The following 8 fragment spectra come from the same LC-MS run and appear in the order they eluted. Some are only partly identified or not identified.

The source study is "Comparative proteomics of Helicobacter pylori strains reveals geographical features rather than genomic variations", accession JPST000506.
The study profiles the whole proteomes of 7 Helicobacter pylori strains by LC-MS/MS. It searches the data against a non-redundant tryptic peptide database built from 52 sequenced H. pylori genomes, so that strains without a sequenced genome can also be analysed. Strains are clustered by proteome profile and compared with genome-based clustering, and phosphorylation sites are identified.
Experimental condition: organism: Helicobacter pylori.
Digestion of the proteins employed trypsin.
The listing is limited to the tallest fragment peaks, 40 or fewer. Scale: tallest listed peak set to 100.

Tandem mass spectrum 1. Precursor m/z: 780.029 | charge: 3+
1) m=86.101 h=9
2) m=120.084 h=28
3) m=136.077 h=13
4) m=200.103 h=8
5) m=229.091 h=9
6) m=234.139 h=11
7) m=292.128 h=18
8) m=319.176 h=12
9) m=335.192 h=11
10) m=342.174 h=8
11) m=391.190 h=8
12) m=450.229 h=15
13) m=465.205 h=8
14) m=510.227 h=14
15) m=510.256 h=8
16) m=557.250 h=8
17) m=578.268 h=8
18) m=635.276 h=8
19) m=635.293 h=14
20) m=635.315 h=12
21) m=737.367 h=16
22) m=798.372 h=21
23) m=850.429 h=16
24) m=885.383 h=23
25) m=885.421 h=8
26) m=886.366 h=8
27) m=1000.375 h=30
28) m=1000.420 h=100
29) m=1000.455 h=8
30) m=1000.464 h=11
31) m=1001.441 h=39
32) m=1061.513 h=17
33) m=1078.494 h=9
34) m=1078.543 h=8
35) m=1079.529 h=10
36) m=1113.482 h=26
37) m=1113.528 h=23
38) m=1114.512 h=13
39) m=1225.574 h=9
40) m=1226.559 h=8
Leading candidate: GAAFYQVINNFIN[+0.9840]SYGQDTSK
Probability: 0.98
Bonds covered: 12 of 20; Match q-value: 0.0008; Measured neutral mass: 2337.065 Da
Matched peaks:
* 335.19 = y3
* 578.27 = y5
* 635.29 = y6
* 798.37 = y7
* 885.38 = y8
* 1000.42 = y9
* 1113.53 = y10
* 557.25 = y10++
* 200.10 = b3
* 510.23 = b5
* 737.37 = b7
* 850.43 = b8
* 1078.54 = b10
* 1061.51 = b10-NH3
* 229.09 = internal-NN
* 292.13 = internal-YQ
* 342.17 = internal-INN
* 136.08 = imm(Y)

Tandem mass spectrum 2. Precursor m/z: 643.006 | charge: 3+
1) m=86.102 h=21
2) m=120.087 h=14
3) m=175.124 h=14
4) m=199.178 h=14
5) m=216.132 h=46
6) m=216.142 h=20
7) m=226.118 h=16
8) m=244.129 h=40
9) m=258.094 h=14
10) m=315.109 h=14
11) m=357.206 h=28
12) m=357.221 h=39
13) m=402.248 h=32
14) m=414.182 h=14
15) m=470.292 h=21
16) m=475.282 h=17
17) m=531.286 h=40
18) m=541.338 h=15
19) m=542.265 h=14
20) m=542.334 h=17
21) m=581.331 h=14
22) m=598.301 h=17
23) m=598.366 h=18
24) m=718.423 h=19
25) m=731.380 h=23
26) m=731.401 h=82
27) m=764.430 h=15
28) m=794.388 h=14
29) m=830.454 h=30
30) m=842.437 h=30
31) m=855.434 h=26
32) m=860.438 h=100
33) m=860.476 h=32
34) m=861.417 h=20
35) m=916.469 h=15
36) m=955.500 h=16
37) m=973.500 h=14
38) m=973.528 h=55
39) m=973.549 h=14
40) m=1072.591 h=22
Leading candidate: [+57.0215]-SVLIAGPC[+57.0215]VIESLENLR
Probability: 0.75
Close rivals: none of these, 0.25
Measured neutral mass: 1925.996 Da
Matched peaks:
* 402.25 = y3
* 531.29 = y4
* 731.40 = y6
* 860.44 = y7
* 973.53 = y8
* 1072.59 = y9
* 244.13 = b2
* 470.29 = b4
* 541.34 = b5
* 598.37 = b6
* 855.43 = b8
* 357.21 = y6-H2O++
* 842.44 = y7-H2O
* 226.12 = b2-H2O
* 216.13 = a2
* 315.11 = internal-GPC[+57.0215]

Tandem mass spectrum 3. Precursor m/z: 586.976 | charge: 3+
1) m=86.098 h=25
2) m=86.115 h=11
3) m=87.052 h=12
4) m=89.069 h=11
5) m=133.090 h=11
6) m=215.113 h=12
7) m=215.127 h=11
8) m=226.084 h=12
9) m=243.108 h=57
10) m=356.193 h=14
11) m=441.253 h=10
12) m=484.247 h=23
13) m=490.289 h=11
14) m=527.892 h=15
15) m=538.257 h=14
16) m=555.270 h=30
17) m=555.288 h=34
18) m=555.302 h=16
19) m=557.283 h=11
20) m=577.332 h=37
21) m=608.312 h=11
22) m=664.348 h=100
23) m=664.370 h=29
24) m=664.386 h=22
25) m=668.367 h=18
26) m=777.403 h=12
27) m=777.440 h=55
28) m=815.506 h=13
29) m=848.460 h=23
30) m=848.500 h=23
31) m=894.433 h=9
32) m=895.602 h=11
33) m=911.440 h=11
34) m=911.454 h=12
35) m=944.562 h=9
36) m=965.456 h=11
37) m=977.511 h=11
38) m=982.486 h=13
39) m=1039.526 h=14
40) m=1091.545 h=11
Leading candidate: [+57.0215]-NAIQAINEAISSTLTR
Probability: 0.65
Close rivals: none of these, 0.35
Measured neutral mass: 1757.906 Da
Matched peaks:
* 490.29 = y4
* 577.33 = y5
* 664.37 = y6
* 777.44 = y7
* 848.50 = y8
* 977.51 = y9
* 243.11 = b2
* 356.19 = b3
* 484.25 = b4
* 555.29 = b5
* 668.37 = b6
* 911.45 = b8
* 982.49 = b9
* 226.08 = b2-NH3
* 538.26 = b5-NH3
* 894.43 = b8-NH3
* 965.46 = b9-NH3
* 215.11 = a2
* 86.10 = imm(L/I)

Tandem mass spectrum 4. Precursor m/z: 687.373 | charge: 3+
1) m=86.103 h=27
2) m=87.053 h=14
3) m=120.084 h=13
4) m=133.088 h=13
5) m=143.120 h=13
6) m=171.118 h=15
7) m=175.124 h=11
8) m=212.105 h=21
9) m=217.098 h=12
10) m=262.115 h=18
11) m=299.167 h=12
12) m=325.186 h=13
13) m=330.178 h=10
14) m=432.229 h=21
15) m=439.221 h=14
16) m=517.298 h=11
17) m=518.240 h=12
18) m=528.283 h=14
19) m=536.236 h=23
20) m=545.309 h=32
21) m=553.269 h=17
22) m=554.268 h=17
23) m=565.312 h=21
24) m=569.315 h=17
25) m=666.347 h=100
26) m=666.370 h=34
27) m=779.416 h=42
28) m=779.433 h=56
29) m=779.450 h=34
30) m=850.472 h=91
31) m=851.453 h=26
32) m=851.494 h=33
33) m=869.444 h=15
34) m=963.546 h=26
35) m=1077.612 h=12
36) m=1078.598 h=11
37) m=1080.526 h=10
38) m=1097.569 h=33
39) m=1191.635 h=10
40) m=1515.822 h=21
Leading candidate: AVFNLPNLNNLAITNYIR
Probability: 0.50
Close rivals: AVFNLPNLNNLAITNYLR, 0.50
These differ only by I and L, which have the same mass.
Measured neutral mass: 2059.097 Da
Matched peaks, taking the likeliest candidate:
* 565.31 = y4
* 666.35 = y5
* 779.43 = y6
* 850.47 = y7
* 963.55 = y8
* 1077.61 = y9
* 1191.64 = y10
* 1515.82 = y13
* 432.23 = b4
* 545.31 = b5
* 1097.57 = b10
* 528.28 = b5-NH3
* 851.49 = b8-H2O
* 1080.53 = b10-NH3
* 143.12 = a2
* 262.12 = internal-FN
* 299.17 = internal-NLA
* 325.19 = internal-NLP
* 553.27 = internal-PNLNN
* 120.08 = imm(F)

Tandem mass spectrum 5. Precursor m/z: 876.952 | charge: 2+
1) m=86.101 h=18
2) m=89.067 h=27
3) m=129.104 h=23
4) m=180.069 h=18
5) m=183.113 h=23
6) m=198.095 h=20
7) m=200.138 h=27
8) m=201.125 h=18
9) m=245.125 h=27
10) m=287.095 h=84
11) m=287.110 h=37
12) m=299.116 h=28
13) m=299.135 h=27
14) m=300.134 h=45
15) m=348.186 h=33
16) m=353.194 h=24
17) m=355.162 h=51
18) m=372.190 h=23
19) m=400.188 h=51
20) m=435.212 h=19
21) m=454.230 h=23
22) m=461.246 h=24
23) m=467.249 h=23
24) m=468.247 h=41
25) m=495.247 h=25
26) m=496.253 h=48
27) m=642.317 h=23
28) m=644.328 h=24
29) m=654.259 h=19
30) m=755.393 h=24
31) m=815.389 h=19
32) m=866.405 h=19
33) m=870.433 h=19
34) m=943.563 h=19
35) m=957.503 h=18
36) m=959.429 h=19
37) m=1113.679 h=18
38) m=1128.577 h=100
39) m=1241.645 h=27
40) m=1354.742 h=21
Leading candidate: DGNLIIGLSN[+0.9840]IFFSNK
Probability: 0.70
Close rivals: none of these, 0.30
Measured neutral mass: 1751.889 Da
Matched peaks:
* 348.19 = y3
* 495.25 = y4
* 642.32 = y5
* 755.39 = y6
* 870.43 = y7
* 287.10 = b3
* 400.19 = b4
* 1241.65 = b12-NH3

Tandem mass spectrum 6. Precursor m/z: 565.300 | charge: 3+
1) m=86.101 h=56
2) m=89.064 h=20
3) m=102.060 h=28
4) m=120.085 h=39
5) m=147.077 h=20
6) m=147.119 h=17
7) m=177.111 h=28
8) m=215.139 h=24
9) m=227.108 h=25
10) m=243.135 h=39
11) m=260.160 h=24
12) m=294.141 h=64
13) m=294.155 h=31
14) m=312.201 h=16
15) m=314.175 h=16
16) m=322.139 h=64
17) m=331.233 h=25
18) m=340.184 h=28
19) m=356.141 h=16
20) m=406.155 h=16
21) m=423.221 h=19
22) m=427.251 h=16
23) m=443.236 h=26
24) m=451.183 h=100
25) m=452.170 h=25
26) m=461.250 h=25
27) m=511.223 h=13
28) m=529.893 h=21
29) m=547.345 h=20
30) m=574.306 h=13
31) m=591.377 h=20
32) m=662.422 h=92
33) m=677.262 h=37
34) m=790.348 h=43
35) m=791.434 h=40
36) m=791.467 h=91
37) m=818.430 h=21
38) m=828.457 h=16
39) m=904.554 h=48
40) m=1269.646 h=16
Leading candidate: [+57.0215]-TYEPEILEALFIAK
Probability: 0.65
Close rivals: none of these, 0.35
Measured neutral mass: 1692.878 Da
Matched peaks:
* 331.23 = y3
* 591.38 = y5
* 662.42 = y6
* 791.47 = y7
* 904.55 = y8
* 322.14 = b2
* 451.18 = b3
* 790.35 = b6
* 294.14 = a2
* 215.14 = internal-EI-CO
* 243.14 = internal-EI
* 340.18 = internal-PEI
* 427.25 = internal-ILEA

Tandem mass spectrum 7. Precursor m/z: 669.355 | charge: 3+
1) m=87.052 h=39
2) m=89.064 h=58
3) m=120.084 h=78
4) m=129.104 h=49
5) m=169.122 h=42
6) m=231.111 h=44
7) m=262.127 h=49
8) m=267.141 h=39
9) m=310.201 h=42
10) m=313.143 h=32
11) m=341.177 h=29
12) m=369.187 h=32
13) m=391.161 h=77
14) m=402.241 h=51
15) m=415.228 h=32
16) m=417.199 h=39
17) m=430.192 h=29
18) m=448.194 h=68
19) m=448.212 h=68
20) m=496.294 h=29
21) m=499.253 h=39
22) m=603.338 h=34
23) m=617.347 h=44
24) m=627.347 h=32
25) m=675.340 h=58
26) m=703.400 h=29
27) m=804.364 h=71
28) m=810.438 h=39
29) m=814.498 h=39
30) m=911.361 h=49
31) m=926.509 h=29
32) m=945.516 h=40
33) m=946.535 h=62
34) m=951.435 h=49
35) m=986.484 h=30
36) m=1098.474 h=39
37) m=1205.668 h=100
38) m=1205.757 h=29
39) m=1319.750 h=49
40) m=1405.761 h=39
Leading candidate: GVTEDVSLFIMNLK[+57.0215]NIR
Probability: 0.20
Close rivals: GVTEDVSLFIM[+57.0215]NLKNIR, 0.20; none of these, 0.60
The site of the modification is ambiguous.
Measured neutral mass: 2005.043 Da
Matched peaks, taking the likeliest candidate:
* 402.24 = y3
* 945.52 = y7
* 1205.67 = y9
* 603.34 = y9++
* 1405.76 = y11
* 703.40 = y11++
* 810.44 = y13++
* 129.10 = a2

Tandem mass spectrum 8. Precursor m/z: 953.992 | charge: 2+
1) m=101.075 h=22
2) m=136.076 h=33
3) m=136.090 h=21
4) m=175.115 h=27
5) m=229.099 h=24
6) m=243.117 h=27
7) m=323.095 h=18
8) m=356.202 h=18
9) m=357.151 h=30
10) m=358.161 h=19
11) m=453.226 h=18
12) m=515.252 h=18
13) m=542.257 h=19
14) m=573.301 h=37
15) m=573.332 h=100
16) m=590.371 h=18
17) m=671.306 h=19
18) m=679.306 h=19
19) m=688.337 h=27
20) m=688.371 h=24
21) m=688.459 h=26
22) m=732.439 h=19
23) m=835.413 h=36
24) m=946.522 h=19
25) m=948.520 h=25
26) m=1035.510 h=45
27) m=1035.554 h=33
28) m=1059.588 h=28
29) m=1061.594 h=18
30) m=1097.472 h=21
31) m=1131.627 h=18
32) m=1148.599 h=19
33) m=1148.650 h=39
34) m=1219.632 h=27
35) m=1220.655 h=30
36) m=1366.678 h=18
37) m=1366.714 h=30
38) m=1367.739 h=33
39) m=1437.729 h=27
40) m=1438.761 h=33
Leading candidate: NNQLAFALSLFN[+0.9840]GVLER
Probability: 0.99
Bonds covered: 8 of 16; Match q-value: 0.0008; Measured neutral mass: 1905.969 Da
Matched peaks:
* 573.33 = y5
* 688.37 = y6
* 948.52 = y8
* 1035.55 = y9
* 1148.65 = y10
* 1366.71 = y12
* 357.15 = b3
* 688.34 = b6
* 1219.63 = b11
* 671.31 = b6-NH3